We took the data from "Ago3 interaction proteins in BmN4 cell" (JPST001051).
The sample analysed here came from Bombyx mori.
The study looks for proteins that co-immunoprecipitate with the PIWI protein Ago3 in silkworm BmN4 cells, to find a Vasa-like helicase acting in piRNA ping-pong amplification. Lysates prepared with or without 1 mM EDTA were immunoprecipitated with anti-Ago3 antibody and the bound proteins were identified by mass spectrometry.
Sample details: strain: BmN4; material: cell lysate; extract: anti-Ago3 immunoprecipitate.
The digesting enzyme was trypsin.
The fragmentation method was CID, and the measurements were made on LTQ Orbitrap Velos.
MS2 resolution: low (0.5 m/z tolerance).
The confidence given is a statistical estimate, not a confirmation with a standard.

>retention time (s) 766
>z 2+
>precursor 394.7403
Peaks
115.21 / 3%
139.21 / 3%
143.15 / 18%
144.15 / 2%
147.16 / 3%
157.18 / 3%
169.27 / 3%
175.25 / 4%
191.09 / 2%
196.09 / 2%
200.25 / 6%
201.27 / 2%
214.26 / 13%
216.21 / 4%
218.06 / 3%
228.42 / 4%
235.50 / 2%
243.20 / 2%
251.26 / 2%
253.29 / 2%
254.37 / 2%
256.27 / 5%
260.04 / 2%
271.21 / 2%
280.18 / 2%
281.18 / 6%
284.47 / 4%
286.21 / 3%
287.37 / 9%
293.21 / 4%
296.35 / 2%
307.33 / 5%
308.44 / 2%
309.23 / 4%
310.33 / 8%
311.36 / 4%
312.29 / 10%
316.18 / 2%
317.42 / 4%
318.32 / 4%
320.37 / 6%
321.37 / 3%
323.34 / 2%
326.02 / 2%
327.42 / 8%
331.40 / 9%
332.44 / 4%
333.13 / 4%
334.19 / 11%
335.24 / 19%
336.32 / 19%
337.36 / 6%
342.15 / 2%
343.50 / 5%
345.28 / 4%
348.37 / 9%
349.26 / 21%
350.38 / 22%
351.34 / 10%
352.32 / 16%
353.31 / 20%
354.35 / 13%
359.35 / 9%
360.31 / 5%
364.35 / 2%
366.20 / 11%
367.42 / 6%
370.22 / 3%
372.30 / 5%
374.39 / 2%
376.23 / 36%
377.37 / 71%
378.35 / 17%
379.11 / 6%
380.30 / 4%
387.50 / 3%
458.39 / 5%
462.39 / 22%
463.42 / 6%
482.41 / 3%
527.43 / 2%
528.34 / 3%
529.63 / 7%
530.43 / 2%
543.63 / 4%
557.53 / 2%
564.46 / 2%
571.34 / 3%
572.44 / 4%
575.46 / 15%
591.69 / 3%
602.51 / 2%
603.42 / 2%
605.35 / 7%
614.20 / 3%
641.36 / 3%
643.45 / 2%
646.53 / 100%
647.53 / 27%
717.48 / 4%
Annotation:
115.21  a2
143.15  b2
147.16  y1
200.25  y2-H2O
214.26  b3
331.40  y3
359.35  y7 2+
458.39  b5
462.39  y4
463.42  y4 isotope
571.34  b6
575.46  y5
646.53  y6
647.53  y6 isotope
Ranked matches:
  AAALMLAK - very high, 99%
Mods: none | Calculated monoisotopic mass: 787.4626 Da | Precursor mass error: +4.4 ppm | Matched intensity: 30% | Precursor neutral mass: 787.466 Da | Residues whose order the peaks leave open: none